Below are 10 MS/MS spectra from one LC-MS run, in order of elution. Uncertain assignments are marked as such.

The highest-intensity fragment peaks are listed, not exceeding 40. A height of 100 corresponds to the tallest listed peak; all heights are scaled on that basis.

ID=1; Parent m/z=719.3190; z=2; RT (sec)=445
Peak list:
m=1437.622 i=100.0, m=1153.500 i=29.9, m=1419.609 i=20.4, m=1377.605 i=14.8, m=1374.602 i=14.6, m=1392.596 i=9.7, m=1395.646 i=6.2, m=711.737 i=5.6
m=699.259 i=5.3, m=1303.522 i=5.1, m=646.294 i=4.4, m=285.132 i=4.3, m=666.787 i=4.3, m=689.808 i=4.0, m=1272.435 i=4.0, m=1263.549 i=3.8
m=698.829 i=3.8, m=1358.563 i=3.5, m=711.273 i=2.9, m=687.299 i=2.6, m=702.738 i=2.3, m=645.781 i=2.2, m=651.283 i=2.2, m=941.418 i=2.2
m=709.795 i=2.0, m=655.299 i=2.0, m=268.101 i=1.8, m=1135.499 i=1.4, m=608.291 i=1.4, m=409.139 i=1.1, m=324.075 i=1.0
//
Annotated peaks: [(1437.62, "precursor"), (1153.50, "y11"), (285.13, "b2"), (645.78, "y12 2+"), (651.28, "b6"), (941.42, "y9"), (1135.50, "y11-H2O")]
Peptide: FHPDGPEYSSSSK
Match confidence: highly likely
Also possible: none in contention

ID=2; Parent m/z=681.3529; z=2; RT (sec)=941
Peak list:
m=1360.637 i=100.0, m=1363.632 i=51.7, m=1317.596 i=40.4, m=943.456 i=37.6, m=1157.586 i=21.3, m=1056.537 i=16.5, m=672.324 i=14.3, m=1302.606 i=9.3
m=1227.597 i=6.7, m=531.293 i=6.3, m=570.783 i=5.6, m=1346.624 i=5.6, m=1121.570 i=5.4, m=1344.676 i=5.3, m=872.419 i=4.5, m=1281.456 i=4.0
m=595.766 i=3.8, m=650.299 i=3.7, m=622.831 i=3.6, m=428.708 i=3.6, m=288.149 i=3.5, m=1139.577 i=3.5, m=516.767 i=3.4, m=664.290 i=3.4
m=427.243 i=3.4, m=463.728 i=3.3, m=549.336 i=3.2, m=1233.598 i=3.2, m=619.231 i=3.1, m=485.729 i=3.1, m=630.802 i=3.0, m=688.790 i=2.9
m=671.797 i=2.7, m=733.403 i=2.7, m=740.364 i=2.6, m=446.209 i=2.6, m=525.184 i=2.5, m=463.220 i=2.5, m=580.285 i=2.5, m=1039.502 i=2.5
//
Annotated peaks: [(943.46, "b9"), (1157.59, "b11"), (1056.54, "b10"), (1227.60, "b12-NH3"), (570.78, "b11-NH3 2+"), (872.42, "b8"), (1139.58, "b11-H2O"), (740.36, "b7-NH3")]
Peptide: QATRTAQDALTSV
Match confidence: highly likely
Also possible: none in contention

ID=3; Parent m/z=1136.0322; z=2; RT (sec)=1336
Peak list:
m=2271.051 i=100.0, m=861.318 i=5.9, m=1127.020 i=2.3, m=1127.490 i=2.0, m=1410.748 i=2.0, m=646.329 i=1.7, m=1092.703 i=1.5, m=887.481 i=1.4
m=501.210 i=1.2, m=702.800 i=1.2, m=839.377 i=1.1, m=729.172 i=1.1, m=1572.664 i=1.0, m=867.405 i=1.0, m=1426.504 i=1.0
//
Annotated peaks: [(2271.05, "precursor"), (861.32, "b8"), (1127.02, "precursor-H2O 2+"), (1410.75, "y13"), (646.33, "y6"), (887.48, "y8")]
Peptide: TSNAEENDPPTVELQGGLM(ox)PR
Match confidence: about even
Also possible: none in contention

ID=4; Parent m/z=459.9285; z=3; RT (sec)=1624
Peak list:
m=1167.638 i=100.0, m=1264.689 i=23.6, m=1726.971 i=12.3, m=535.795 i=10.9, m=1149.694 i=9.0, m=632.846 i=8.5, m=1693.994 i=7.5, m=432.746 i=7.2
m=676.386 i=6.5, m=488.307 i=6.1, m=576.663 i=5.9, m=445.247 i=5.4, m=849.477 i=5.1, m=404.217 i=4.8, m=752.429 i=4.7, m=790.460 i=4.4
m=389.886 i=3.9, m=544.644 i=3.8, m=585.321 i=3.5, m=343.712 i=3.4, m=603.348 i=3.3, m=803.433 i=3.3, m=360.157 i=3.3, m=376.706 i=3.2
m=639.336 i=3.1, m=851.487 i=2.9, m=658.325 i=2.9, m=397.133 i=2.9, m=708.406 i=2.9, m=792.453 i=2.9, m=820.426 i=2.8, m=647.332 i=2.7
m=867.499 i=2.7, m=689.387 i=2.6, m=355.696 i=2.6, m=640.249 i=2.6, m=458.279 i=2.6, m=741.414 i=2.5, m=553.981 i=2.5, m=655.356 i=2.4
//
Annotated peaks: [(1167.64, "y10"), (1264.69, "y11"), (535.80, "y9 2+"), (632.85, "y11 2+"), (849.48, "y7-NH3"), (752.43, "y6-NH3"), (389.89, "y10 3+"), (655.36, "y5-NH3")]
Peptide: IPPGFPPRFPPR
Match confidence: less likely
Also possible: none in contention

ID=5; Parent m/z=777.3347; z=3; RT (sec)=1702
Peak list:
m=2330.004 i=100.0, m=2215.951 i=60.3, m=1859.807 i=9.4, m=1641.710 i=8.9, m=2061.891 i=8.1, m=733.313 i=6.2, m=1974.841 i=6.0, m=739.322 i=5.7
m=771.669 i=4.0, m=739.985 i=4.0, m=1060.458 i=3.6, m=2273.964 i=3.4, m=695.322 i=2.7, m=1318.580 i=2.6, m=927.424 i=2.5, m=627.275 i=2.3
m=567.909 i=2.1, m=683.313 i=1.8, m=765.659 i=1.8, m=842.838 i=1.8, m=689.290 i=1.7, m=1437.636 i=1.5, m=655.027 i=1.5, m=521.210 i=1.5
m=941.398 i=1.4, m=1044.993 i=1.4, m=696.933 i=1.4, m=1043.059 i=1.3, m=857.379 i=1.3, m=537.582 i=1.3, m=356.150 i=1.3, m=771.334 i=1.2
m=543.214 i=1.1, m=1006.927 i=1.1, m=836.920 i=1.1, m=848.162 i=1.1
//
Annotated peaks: [(2330.00, "precursor"), (2215.95, "y21"), (1859.81, "y17"), (1641.71, "y15"), (2061.89, "y19"), (1974.84, "y18"), (739.32, "y21 3+"), (771.67, "precursor-NH3 3+"), (689.29, "b8"), (1437.64, "y13"), (356.15, "b5"), (771.33, "precursor-H2O 3+")]
Peptide: GGPGSDFAGFFHPDGPEYSSSSK
Match confidence: more likely than not
Also possible: none in contention

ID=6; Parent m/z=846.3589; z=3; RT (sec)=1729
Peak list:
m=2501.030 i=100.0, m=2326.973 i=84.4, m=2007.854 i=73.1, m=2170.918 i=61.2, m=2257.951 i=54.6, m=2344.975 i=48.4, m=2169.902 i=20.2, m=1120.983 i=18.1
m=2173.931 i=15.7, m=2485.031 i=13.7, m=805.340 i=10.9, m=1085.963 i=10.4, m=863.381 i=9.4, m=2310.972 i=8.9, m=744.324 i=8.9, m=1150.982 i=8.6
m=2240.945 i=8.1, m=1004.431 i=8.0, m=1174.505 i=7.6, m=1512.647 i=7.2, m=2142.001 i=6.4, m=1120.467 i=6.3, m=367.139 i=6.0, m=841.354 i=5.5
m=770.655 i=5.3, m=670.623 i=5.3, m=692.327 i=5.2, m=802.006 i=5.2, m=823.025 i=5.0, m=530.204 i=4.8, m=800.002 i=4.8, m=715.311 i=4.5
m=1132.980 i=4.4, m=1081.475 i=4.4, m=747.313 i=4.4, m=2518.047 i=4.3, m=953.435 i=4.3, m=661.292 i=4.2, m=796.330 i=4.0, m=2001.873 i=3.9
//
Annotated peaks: [(2326.97, "b23-H2O"), (2007.85, "b20"), (2170.92, "b21"), (2257.95, "b22"), (2344.98, "b23"), (1085.96, "b21 2+"), (1004.43, "b20 2+"), (1512.65, "b15"), (1120.47, "b22-H2O 2+"), (530.20, "y5"), (1081.48, "b12")]
Peptide: THPGGPGSDFAGFFHPDGPEYSSSS
Match confidence: less likely
Also possible: none in contention

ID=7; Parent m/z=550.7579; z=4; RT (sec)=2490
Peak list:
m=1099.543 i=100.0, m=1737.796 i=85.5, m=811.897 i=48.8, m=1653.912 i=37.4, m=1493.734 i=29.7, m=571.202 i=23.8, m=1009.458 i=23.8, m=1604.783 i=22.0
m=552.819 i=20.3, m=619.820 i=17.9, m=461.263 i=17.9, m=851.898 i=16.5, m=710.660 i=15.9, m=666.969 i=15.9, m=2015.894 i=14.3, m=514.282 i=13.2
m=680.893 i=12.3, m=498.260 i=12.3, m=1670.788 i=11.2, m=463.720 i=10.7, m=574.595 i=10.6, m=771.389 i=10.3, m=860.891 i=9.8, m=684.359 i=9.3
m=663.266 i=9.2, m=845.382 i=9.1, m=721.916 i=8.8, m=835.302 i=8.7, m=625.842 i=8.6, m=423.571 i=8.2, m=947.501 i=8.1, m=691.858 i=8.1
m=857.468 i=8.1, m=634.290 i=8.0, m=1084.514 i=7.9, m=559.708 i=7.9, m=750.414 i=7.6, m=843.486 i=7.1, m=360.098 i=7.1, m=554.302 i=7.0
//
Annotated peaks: [(1737.80, "y15"), (811.90, "y14 2+"), (1493.73, "y13"), (1604.78, "y14-H2O"), (461.26, "y8 2+"), (2015.89, "y17"), (860.89, "y15-NH3 2+"), (634.29, "y16 3+"), (360.10, "int(DED)")]
Peptide: AIDYDEDEDGRPKVHVDAR
Match confidence: more likely than not
Also possible: none in contention

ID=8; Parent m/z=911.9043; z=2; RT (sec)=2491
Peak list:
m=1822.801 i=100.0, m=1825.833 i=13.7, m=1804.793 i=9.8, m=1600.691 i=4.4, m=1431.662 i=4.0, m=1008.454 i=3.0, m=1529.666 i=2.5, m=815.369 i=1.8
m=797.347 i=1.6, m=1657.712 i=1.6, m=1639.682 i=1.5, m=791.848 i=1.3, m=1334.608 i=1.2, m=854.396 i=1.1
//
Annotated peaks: [(1822.80, "precursor"), (1600.69, "b16"), (1431.66, "y15"), (1008.45, "y11"), (1529.67, "b15"), (815.37, "b7"), (797.35, "y8"), (1657.71, "b17"), (791.85, "b16-H2O 2+")]
Peptide: EFDGKTHPGGPGSDFAGF
Match confidence: highly likely
Also possible: none in contention

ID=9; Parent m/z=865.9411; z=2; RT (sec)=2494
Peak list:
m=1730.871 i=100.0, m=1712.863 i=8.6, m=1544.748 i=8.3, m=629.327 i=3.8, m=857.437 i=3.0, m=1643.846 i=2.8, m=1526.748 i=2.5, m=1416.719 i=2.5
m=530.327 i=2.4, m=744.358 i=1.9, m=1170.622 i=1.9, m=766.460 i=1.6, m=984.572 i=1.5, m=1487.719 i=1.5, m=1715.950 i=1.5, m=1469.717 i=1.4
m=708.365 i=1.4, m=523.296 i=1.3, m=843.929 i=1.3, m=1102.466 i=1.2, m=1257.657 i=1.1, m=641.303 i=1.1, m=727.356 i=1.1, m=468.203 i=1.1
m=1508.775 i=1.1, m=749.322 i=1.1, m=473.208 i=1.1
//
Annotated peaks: [(1730.87, "precursor"), (1544.75, "y15"), (629.33, "y12 2+"), (857.44, "precursor-NH3 2+"), (1643.85, "y16"), (1526.75, "y15-H2O"), (530.33, "y5"), (744.36, "b15 2+"), (1170.62, "y11"), (766.46, "y7"), (984.57, "y9"), (1487.72, "b15"), (1469.72, "b15-H2O"), (708.37, "y14 2+"), (1102.47, "b11"), (1257.66, "y12")]
Peptide: SVESASGEAFHVGKTPK
Match confidence: almost certain
Also possible: none in contention

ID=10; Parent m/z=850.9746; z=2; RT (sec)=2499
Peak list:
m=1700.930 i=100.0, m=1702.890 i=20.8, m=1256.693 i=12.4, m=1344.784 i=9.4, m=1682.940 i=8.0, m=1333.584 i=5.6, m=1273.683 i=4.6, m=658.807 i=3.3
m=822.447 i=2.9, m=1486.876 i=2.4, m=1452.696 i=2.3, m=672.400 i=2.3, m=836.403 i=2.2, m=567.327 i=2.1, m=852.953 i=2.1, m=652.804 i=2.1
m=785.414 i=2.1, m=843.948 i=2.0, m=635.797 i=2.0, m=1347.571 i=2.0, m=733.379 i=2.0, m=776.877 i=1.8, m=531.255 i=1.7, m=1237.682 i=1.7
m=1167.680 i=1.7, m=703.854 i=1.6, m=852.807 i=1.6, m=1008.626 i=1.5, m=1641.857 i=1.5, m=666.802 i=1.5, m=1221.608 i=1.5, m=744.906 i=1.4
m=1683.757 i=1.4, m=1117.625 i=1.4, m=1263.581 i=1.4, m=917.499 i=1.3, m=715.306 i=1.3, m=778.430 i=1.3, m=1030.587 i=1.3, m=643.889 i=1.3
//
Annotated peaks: [(1344.78, "y13"), (733.38, "y7"), (1117.63, "y11"), (917.50, "y9"), (1030.59, "y10")]
Peptide: ENLKVSILAAIDEASK
Match confidence: more likely than not
Also possible: none in contention

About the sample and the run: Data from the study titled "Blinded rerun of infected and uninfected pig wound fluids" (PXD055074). The sample originates from Sus scrofa domesticus. The sample: material: wound fluid from dressing; time: 24 hours post infection (day 1); extract: endogenous peptides (30 kDa filtrate). Proteolytic enzyme: trypsin. Instrument for these spectra: timsTOF HT.